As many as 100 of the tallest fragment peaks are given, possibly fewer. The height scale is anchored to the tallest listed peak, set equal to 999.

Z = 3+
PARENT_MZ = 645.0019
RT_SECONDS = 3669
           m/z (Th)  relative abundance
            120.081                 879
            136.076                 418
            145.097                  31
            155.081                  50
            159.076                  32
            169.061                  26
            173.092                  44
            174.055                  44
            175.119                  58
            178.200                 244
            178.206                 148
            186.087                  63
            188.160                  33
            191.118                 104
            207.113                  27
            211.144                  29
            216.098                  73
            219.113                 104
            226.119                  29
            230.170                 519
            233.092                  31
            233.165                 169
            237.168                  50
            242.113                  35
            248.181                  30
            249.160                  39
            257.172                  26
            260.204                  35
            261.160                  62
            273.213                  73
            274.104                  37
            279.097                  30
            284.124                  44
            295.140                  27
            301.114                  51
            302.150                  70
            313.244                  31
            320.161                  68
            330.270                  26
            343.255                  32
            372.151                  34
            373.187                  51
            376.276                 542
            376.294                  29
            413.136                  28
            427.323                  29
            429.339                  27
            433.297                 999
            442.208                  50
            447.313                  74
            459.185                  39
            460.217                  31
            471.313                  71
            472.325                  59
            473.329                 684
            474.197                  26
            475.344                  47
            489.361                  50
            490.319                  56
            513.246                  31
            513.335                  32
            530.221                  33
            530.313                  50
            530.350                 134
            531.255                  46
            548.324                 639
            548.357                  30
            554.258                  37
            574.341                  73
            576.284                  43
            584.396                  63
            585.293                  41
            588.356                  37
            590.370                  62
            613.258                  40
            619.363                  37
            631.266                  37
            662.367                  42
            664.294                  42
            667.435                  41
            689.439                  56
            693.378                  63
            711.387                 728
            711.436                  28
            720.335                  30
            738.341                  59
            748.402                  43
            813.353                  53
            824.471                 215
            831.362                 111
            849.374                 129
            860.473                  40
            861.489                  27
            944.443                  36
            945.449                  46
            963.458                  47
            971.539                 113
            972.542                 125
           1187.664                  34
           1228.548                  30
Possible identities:
1. FATASADGQIFIYDGK(tmt) 0.99
Modifications: a TMT 6/10/11-plex tag on K16
Chemical formula: C86[13C]4H134N19[15N]O27
Calculated monoisotopic mass: 1931.9832 Da
Backbone bonds with an ion: 10 of 15
Source protein: WD repeat-containing protein 1 (Wdr1, O88342)
Taxon: Mus musculus
Observed mass: 1931.984 Da
Ion assignments:
  120.081 immonium F
  136.076 immonium Y
  145.097 int. AT-CO
  155.081 int. AT-H2O
  159.076 int. AS
  173.092 int. AT
  186.087 int. GQ
  191.118 a2
  219.113 b2
  230.170 cleaved tag
  233.165 int. IF-CO
  261.160 int. IF
  274.104 int. SAD
  279.097 int. YD
  301.114 int. DGQ
  302.150 b3-H2O
  320.161 b3
  372.151 int. ADGQ
  373.187 b4-H2O
  376.276 y1
  433.297 y2
  460.217 b5-H2O
  530.313 y3-H2O
  531.255 b6-H2O
  548.324 y3
  664.294 b7
  693.378 y4-H2O
  711.387 y4
  824.471 y5
  831.362 b9-H2O
  849.374 b9
  944.443 b10-H2O
  971.539 y6
  972.542 y6 M+1

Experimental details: This one is from Mus musculus. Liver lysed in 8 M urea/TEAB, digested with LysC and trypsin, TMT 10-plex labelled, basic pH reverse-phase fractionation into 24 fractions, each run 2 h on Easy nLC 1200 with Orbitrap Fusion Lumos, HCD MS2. Conditions of this sample: run type: fraction series; material: liver; genotype: Hlcs floxed; time: 24 h fasted; tmt mix: eGFP-injected control and iCre-injected Hlcs liver knockout; fraction: 13. Enzyme used for proteolysis: trypsin. Fragmentation by HCD; spectra measured on Orbitrap Fusion Lumos.